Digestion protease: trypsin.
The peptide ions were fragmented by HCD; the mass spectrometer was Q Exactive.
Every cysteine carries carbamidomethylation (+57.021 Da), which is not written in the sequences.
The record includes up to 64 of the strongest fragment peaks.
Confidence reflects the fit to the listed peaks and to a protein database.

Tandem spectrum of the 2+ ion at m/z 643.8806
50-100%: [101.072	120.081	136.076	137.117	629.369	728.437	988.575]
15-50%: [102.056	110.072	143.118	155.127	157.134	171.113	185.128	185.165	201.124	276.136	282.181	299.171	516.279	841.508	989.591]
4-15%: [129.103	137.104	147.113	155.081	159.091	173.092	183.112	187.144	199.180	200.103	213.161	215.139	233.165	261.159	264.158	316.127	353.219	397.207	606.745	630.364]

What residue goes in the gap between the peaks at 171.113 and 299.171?
A residue mass of 128.059, that of glutamine (Q), matches the observed gap of 128.058.

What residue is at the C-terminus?
It is arginine (R).

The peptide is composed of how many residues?
It has 11 residues.

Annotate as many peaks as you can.
185.128	y1
282.181	y2
353.219	y3
516.279	y4
629.369	y5
728.437	y6
841.508	y7
988.575	y8
171.113	b2
299.171	b3
143.118	a2
185.165	LV-CO internal
200.103	AQ internal
213.161	LV internal
233.165	FL-CO internal
261.159	FL internal
276.136	QF internal
101.072	imm Q
120.081	imm F
136.076	imm Y

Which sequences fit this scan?
VAQFLVIYAPR[Label:13C(6)15N(4)]
Assignment confidence: very high, 99%
Next best: none in contention

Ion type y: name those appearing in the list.
y1, y2, y3, y4, y5, y6, y7 and y8.

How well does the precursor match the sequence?
Theoretical m/z = 643.8784, thus error = +3.4 ppm.